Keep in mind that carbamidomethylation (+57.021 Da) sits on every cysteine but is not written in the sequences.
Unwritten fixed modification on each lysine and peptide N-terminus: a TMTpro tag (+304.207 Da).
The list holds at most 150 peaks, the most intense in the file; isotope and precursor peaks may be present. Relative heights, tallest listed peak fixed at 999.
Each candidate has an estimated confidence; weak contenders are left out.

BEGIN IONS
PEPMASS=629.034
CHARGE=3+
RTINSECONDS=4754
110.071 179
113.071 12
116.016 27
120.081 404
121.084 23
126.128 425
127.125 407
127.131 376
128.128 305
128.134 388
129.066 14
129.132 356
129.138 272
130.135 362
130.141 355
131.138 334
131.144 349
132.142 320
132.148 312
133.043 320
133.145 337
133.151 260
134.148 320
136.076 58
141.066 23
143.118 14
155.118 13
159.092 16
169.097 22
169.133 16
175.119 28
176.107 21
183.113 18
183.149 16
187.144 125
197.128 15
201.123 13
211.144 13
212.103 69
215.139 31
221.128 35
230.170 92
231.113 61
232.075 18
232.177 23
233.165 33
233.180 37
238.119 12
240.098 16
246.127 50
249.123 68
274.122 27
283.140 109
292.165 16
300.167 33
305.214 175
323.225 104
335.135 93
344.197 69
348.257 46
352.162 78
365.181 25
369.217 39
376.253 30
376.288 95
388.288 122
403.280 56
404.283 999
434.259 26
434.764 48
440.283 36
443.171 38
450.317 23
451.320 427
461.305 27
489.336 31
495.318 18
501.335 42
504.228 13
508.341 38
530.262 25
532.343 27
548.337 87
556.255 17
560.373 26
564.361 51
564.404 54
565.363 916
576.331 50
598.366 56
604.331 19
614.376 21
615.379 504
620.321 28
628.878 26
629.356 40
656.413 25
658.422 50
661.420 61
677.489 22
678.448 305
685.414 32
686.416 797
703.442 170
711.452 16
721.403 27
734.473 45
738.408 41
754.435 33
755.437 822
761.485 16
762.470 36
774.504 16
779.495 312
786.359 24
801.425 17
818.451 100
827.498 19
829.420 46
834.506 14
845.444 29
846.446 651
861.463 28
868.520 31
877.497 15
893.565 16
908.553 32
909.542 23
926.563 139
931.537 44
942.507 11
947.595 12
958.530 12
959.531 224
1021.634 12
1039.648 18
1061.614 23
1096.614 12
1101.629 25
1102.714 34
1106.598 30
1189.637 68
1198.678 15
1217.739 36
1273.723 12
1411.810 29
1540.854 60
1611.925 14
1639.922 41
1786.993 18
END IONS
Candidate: VPNACLFTINK - 99%
Molecular formula: C73[13C]14H143N17[15N]4O22S; Share of listed intensity explained: 77%; Bond coverage: 10 of 10; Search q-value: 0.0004; Observed mass: 1884.080 Da
Annotated peaks:
451.320  y1
565.363  y2
678.448  y3
779.495  y4
926.563  y5
1039.648  y6
404.283  b1
501.335  b2
615.379  b3
686.416  b4
846.446  b5
959.531  b6
1106.598  b7
548.337  y2-17
661.420  y3-17
761.485  y4-18
762.470  y4-17
908.553  y5-18
909.542  y5-17
1021.634  y6-18
829.420  b5-17
942.507  b6-17
1189.637  b8-18
376.288  a1
658.422  a4
818.451  a5
931.537  a6
187.144  int(TI-28)
197.128  int(TI-18)
212.103  int(PN)
215.139  int(TI)
221.128  int(FT-28)
231.113  int(FT-18)
232.075  int(AC)
246.127  int(CL-28)
249.123  int(FT)
274.122  int(CL)
283.140  int(PNA)
443.171  int(PNAC)
556.255  int(PNACL)
120.081  imm(F)
133.043  imm(C(cam))
305.214  intact tag
126.128  reporter ion
127.125  reporter ion
127.131  reporter ion
128.128  reporter ion
128.134  reporter ion
129.132  reporter ion
129.138  reporter ion
130.135  reporter ion
130.141  reporter ion
131.138  reporter ion
131.144  reporter ion
132.142  reporter ion
132.148  reporter ion
133.145  reporter ion
133.151  reporter ion
134.148  reporter ion
121.084  imm(F) isotope

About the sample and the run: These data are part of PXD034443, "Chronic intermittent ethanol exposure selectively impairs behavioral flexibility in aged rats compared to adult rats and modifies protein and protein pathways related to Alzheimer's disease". Sample: Rattus norvegicus. The sample: material: hippocampus; time: young adult (8 weeks old at start); tmt mix: ethanol gavage and water gavage rats; fraction: 19. The sample was digested using trypsin. Instrument used: Q Exactive HF.